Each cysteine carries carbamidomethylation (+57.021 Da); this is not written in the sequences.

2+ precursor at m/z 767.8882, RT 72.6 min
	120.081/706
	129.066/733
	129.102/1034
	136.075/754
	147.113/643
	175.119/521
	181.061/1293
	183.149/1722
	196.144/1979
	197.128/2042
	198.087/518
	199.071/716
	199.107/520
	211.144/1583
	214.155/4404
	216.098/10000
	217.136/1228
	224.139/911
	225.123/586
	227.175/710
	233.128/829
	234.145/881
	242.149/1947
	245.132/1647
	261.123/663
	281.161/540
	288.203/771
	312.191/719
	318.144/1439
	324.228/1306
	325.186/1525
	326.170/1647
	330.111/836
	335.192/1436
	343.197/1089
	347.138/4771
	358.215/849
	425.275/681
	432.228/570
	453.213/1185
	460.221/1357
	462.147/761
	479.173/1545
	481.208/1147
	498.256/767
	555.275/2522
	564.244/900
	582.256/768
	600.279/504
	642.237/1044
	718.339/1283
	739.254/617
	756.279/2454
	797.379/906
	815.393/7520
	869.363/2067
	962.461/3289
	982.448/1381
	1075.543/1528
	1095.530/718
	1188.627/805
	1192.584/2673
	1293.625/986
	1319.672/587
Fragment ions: 147.113 -> y1 +K | 234.145 -> y2 +S | 335.192 -> y3 +T | 498.256 -> y4 +Y | 555.275 -> y5 +G | 718.339 -> y6 +Y | 815.393 -> y7 +P | 962.461 -> y8 +F | 1075.543 -> y9 +L | 1188.627 -> y10 +L | 1319.672 -> y11 +M | 216.098 -> b2 +SQ | 347.138 -> b3 +M | 460.221 -> b4 +L | 129.102 -> y1-18 | 797.379 -> y7-18 | 198.087 -> b2-18 | 199.071 -> b2-17 | 330.111 -> b3-17 | 432.228 -> a4 | 217.136 -> internal ML-28 | 227.175 -> internal LL | 233.128 -> internal PY-28 | 245.132 -> internal ML | 261.123 -> internal PY | 318.144 -> internal PYG | 358.215 -> internal MLL | 481.208 -> internal PYGY | 582.256 -> internal PYGYT | 120.081 -> immonium F | 136.075 -> immonium Y
Assignment: SQMLLFPYGYTSK 0.99
Calculated monoisotopic mass: 1533.7538 Da
Explained intensity: 55%
Species: Homo sapiens
Measured neutral mass: 1533.762 Da

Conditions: Taxonomy: Homo sapiens. Ions fragmented via HCD.